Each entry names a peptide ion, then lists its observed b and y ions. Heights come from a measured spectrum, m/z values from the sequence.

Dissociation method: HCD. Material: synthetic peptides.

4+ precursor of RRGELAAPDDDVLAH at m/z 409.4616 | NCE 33
(156.077, 76) [y1]
(220.137, 1) [y4++]
(227.114, 32) [y2]
(250.140, 8) [b4++]
(306.682, 5) [b5++]
(340.198, 31) [y3]
(342.201, 39) [b6++]
(377.720, 100) [b7++]
(426.246, 2) [b8++]
(439.266, 9) [y4]
(483.759, 42) [b9++]
(512.241, 1) [y10++]
(541.273, 25) [b10++]
(554.293, 5) [y5]
(598.786, 36) [b11++]
(612.358, 1) [b5]
(669.320, 2) [y6]
(683.395, 5) [b6]
(754.432, 2) [b7]

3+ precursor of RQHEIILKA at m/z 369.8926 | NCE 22
(211.617, 32) [b3++]
(218.150, 30) [y2]
(222.663, 5) [y4++]
(276.138, 100) [b4++]
(279.205, 4) [y5++]
(285.167, 13) [b2]
(331.234, 30) [y3]
(332.680, 79) [b5++]
(343.726, 2) [y6++]
(389.222, 84) [b6++]
(412.255, 3) [y7++]
(422.226, 59) [b3]
(444.318, 43) [y4]
(445.764, 27) [b7++]
(509.811, 5) [b8++]
(551.268, 36) [b4]
(557.402, 43) [y5]
(664.353, 29) [b5]
(686.445, 14) [y6]
(777.437, 36) [b6]
(890.521, 13) [b7]

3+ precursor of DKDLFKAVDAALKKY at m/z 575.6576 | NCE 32
(182.081, 54) [y1]
(244.129, 42) [b2]
(310.176, 100) [y2]
(311.700, 9) [y5++]
(347.218, 31) [y6++]
(359.156, 49) [b3]
(374.205, 3) [b6++]
(404.732, 13) [y7++]
(409.724, 24) [b7++]
(438.271, 31) [y3]
(454.266, 12) [y8++]
(459.258, 21) [b8++]
(472.240, 19) [b4]
(489.785, 15) [y9++]
(516.772, 24) [b9++]
(551.355, 22) [y4]
(552.290, 4) [b10++]
(553.832, 21) [y10++]
(587.809, 7) [b11++]
(619.309, 21) [b5]
(622.392, 21) [y5]
(627.366, 37) [y11++]
(644.351, 1) [b12++]
(683.908, 25) [y12++]
(693.429, 28) [y6]
(708.398, 4) [b13++]
(741.422, 79) [y13++]
(747.404, 13) [b6]
(772.446, 13) [b14++]
(808.456, 39) [y7]
(818.441, 12) [b7]
(907.525, 13) [y8]
(917.509, 4) [b8]
(978.562, 15) [y9]
(1032.536, 7) [b9]
(1103.573, 1) [b10]
(1106.657, 4) [y10]
(1174.610, 9) [b11]
(1287.694, 9) [b12]